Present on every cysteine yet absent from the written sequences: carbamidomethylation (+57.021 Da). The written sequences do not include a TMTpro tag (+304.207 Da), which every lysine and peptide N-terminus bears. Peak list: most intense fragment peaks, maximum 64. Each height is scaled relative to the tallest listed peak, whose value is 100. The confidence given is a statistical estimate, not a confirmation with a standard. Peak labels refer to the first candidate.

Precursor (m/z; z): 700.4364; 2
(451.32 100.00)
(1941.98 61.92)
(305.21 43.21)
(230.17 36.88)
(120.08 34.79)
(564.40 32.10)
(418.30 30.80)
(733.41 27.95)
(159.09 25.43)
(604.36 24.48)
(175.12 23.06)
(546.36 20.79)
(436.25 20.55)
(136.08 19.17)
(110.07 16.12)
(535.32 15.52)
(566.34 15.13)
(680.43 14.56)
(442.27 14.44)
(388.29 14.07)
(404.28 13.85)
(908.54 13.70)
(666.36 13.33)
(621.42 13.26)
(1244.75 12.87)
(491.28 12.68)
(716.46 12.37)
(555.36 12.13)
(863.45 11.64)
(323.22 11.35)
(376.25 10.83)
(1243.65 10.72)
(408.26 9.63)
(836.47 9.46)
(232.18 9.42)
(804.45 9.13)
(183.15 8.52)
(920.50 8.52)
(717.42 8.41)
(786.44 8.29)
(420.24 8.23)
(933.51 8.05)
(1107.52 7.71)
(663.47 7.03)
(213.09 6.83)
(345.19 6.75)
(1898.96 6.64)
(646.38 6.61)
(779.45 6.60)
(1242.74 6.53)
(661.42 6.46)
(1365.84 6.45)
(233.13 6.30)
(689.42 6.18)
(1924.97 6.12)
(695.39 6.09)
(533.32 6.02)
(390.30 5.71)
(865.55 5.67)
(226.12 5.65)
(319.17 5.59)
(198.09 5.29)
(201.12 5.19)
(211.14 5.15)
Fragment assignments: y1 +K = 451.32, y2 +L = 564.40, y3 +G = 621.42, y5 +ML = 865.55, b1 +M = 436.25, b2 +V = 535.32, b3 +M = 666.36, b4 +L = 779.45, b5 +G = 836.47, a1 = 408.26, intact tag = 305.21
Matches:
- MVMLGLK (confidence 99%)
Modifications: only the fixed ones
Elemental formula: C51[13C]14H116N10[15N]4O14S2
Precursor error: -0.4 ppm
Cleavages seen: 6 of 6
From protein: Valine--tRNA ligase (Vars1, Q9Z1Q9)
Residues: 832-838

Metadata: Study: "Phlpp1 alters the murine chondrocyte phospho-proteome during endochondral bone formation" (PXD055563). The sample originates from Mus musculus. Recorded for this sample: material: chondrocytes; extract: total protein (unenriched); fraction: 04. Protease used: trypsin. Acquisition instrument: Orbitrap Fusion Lumos.